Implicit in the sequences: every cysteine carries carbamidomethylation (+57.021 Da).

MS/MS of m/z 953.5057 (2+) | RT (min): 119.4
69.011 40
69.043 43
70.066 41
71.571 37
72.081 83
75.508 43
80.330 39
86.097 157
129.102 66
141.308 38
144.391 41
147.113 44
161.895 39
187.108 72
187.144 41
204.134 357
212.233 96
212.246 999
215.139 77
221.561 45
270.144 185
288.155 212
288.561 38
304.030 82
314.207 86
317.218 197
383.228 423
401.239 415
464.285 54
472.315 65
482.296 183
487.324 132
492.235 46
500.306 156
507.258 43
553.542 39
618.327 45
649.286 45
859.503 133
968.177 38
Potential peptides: {"SVTLVGM[Oxidation]DEVPFQGLLGK": "99%"}
Modified residues: oxidation on M7
Share of listed intensity explained: 62%
Bonds covered: 9 of 17
From protein: Flavoprotein (CNAG_01846, J9VXB8)
Protein positions: 333-350
Protein's organism: Cryptococcus neoformans
Peak annotations: 147.11: y1; 204.13: y2; 317.22: y3; 487.32: y5; 859.50: y8; 187.11: b2; 288.16: b3; 401.24: b4; 500.31: b5; 129.10: y1-18; 270.14: b3-18; 383.23: b4-18; 482.30: b5-18; 472.32: a5; 187.14: internal TL-28; 215.14: internal TL; 314.21: internal VTL; 70.07: imm P; 72.08: imm V; 86.10: imm L/I

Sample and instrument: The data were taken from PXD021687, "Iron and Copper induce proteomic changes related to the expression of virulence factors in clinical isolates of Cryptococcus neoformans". Taxonomy: Cryptococcus neoformans VNI. The sample: strain: clinical isolate 2807 (VNI); material: cytoplasmic protein extract of yeast cells; medium: minimal medium. Proteins were digested with trypsin. Mass spectrometer used: Q Exactive HF.